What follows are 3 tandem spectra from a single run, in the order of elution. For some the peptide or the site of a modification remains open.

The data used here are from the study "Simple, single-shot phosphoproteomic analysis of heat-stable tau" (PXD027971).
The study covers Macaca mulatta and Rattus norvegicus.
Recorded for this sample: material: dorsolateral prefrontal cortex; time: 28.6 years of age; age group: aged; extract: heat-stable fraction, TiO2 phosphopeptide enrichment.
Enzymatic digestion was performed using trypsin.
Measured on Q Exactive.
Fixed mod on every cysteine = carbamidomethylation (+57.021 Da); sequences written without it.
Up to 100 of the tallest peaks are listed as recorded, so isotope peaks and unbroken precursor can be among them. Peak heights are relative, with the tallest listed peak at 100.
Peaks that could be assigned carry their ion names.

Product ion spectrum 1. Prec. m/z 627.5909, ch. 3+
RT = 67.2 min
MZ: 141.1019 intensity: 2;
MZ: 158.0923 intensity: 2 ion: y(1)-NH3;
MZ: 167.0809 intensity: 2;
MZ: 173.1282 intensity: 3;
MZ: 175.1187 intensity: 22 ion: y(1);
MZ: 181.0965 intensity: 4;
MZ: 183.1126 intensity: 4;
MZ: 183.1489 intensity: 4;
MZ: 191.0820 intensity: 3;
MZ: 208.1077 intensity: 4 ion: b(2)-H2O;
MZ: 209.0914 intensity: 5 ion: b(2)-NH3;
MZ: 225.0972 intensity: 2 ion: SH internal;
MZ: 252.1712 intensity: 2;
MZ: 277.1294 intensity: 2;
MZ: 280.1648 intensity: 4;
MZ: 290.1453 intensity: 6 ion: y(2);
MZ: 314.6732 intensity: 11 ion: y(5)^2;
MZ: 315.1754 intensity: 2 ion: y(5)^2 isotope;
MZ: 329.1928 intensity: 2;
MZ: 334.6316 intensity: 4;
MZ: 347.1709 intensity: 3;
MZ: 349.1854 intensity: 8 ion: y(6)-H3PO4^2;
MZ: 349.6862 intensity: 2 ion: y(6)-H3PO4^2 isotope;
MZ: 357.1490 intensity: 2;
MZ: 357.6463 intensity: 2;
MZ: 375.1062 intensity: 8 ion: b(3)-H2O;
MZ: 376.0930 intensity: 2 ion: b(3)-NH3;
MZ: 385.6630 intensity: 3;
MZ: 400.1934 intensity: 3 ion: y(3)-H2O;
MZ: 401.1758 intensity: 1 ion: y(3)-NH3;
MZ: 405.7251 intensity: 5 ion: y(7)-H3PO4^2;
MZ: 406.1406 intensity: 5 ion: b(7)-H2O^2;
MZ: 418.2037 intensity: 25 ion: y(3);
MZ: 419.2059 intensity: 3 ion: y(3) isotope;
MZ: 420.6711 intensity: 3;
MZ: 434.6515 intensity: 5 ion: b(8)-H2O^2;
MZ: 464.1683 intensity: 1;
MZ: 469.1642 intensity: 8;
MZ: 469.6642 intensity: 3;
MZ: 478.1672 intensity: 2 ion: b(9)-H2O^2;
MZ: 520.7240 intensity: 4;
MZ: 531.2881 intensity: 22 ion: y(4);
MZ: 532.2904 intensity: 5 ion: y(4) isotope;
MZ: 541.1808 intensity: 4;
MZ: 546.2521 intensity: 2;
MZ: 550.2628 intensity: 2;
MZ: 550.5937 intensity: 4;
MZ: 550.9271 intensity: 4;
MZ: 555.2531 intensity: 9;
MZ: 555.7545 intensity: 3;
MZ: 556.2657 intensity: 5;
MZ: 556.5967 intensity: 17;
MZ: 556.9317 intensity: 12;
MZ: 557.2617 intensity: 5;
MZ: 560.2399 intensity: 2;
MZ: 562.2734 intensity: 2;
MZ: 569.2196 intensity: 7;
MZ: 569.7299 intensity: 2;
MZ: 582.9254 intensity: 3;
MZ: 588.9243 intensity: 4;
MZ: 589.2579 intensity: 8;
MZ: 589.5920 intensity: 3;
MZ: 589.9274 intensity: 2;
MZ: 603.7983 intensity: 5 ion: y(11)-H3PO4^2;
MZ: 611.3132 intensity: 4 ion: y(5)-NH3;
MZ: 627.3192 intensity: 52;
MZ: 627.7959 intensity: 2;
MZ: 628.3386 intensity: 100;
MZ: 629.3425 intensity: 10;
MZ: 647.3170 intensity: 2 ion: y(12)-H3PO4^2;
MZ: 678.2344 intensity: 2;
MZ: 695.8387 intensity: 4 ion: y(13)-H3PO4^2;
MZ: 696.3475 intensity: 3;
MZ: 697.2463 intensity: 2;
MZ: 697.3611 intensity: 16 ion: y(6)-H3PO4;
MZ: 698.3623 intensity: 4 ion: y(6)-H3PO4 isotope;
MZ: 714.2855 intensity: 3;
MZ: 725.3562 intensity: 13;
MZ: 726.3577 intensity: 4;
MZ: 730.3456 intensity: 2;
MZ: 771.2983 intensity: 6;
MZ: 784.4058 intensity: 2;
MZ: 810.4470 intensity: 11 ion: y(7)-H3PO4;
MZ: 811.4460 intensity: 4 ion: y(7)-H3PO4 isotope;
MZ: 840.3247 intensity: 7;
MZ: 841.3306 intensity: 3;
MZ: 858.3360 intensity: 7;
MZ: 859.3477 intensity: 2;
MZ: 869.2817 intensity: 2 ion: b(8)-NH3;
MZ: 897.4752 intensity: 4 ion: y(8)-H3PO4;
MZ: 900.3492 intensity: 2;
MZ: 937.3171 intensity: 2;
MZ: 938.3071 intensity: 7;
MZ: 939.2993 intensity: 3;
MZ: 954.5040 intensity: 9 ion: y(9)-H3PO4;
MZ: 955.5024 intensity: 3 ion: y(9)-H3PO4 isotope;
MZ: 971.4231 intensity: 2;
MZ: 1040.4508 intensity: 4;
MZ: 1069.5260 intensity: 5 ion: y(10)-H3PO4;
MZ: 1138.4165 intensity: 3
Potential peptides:
- QPS[Phospho]PSHDGSLS[Phospho]PLQDR - 99%
Chemical formula: C71H115N23O33P2 | Monoisotopic mass: 1879.7503 Da | Precursor error: +0.3 ppm | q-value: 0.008

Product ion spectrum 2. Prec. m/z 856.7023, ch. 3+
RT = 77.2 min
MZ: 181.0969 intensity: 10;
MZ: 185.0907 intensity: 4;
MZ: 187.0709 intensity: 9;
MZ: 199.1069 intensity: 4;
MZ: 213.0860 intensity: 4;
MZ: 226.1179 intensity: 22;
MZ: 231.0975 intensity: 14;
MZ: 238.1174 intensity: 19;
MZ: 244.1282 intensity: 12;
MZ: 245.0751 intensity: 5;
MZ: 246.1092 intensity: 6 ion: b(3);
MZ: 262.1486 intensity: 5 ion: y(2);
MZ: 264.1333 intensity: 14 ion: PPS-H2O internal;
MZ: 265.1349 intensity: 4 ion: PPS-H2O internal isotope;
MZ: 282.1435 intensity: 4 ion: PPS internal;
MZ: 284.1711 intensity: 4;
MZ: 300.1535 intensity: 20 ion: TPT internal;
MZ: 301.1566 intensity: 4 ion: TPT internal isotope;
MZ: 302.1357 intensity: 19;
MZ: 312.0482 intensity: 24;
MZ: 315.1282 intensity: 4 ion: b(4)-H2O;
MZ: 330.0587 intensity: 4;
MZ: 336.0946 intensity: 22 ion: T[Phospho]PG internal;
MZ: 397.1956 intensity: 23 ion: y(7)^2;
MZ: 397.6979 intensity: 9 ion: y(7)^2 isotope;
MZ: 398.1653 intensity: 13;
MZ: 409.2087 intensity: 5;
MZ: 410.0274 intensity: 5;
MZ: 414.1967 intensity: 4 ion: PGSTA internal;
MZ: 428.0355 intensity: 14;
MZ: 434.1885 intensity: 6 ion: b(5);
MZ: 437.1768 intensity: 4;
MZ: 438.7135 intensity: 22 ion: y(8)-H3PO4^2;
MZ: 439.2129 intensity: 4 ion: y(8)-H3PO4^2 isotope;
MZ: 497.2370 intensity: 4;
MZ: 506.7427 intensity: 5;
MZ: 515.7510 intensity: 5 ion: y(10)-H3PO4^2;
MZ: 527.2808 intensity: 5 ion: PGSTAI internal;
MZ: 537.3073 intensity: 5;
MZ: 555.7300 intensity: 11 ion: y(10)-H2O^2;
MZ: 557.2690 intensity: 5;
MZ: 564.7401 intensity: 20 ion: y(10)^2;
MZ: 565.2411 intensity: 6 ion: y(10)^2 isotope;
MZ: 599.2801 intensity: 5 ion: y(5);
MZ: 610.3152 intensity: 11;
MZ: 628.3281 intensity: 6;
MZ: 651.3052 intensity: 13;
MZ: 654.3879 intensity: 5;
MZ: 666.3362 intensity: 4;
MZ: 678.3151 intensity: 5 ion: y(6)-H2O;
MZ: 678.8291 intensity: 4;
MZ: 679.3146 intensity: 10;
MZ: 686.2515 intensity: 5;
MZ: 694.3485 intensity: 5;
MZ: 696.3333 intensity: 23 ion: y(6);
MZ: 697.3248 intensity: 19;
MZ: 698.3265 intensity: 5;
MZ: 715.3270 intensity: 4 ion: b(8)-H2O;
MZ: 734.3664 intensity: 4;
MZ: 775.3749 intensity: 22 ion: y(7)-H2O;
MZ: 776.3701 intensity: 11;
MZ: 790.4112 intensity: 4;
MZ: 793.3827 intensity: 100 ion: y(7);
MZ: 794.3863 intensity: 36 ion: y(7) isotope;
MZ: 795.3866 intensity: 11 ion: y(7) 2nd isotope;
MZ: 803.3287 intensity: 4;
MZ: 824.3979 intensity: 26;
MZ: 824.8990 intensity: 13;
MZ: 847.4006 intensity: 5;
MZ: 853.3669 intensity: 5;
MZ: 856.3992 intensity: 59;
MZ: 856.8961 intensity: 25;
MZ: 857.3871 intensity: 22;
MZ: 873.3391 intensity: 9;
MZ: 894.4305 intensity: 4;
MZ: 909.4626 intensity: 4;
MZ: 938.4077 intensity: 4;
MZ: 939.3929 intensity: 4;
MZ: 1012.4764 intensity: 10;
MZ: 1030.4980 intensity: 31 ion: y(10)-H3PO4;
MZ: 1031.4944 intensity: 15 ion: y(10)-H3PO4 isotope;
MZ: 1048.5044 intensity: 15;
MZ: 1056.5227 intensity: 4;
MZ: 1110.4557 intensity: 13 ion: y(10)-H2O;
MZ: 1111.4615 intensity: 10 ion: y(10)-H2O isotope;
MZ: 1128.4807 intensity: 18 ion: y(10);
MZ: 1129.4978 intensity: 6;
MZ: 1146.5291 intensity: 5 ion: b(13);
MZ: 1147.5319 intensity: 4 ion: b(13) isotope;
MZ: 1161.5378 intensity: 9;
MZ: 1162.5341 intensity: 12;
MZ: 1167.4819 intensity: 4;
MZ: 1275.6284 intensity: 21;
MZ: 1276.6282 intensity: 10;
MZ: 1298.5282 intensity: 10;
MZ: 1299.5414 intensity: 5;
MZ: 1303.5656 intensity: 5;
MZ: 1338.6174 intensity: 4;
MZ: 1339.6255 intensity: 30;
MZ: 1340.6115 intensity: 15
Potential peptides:
- SGTSTPTTPGSTAIT[Phospho]PGT[Phospho]PPSYSSR - 80%

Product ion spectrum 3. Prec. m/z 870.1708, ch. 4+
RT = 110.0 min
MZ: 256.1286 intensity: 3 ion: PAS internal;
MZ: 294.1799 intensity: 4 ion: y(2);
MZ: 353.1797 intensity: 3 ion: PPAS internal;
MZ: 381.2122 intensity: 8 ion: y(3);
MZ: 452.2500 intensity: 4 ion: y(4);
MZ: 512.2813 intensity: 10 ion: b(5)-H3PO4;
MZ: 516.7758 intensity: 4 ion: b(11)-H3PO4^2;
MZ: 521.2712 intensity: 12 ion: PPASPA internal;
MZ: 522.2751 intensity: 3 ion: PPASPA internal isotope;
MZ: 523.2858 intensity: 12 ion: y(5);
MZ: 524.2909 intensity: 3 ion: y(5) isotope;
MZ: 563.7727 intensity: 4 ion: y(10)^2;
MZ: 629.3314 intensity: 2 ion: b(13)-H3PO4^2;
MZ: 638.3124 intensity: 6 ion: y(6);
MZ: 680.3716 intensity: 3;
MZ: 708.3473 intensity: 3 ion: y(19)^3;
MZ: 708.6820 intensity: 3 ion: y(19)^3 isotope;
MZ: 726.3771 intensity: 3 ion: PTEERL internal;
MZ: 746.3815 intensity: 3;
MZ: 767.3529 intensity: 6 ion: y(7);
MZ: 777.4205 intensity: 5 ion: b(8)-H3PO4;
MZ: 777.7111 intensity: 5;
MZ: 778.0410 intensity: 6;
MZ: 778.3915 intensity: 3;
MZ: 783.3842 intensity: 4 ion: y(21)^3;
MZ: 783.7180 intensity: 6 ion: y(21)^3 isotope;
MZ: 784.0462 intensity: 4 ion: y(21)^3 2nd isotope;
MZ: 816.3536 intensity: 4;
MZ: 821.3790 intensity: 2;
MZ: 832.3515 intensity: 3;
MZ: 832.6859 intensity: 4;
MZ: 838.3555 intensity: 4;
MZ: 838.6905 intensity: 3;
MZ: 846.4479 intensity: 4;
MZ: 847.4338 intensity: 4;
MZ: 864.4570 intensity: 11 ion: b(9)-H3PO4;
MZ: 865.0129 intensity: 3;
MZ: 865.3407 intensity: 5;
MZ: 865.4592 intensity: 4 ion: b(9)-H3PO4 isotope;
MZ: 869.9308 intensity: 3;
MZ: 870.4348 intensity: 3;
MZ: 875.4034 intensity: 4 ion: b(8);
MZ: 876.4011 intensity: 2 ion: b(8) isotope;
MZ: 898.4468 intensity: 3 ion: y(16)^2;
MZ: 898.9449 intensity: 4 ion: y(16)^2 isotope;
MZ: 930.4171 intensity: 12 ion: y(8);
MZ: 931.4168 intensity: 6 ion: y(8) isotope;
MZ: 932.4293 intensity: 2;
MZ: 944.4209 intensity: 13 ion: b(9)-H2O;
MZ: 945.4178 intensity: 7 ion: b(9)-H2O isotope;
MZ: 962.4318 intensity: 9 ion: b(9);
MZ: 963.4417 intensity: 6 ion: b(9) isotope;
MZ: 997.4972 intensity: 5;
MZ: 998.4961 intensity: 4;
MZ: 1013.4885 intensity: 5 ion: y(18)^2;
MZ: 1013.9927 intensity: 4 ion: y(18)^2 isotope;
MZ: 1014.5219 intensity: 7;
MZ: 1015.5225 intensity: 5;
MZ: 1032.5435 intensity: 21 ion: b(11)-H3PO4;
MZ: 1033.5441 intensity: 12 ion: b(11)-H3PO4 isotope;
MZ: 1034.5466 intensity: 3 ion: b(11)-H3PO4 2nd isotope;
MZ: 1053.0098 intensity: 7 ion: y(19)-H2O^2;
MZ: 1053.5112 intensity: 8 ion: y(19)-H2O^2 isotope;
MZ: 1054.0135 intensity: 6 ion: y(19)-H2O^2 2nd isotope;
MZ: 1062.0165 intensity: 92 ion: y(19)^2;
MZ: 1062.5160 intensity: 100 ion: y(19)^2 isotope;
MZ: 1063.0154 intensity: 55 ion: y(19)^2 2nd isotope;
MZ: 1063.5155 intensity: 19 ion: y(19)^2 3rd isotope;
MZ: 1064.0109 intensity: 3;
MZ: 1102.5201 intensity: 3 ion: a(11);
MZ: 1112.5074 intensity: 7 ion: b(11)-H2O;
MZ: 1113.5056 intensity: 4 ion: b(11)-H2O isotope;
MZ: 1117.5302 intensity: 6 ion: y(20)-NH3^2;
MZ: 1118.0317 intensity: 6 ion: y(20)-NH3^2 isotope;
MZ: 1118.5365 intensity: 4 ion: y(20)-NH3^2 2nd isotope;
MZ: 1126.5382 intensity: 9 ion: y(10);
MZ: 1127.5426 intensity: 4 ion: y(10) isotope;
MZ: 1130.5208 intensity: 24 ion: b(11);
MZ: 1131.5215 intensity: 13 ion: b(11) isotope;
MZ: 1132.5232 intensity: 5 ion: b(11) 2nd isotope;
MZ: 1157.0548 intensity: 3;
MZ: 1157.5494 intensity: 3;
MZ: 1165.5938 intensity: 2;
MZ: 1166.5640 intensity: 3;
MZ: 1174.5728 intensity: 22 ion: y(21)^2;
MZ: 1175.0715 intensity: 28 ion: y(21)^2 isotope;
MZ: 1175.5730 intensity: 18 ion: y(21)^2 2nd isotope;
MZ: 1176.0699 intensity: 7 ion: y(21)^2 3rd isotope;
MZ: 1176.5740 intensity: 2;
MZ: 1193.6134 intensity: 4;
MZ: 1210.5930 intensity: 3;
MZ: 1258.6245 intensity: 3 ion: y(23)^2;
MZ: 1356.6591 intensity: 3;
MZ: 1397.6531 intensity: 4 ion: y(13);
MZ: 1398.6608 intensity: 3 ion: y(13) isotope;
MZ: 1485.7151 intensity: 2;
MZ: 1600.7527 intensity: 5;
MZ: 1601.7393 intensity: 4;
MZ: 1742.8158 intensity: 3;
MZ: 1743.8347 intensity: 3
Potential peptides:
- AKTQT[Phospho]PPASPAPQPTEERLPSSPVYEDAASFK - 75%
- AKT[Phospho]QTPPASPAPQPTEERLPSSPVYEDAASFK - 20%
Protein: Src substrate cortactin (CTTN, A0A1D5RDP4)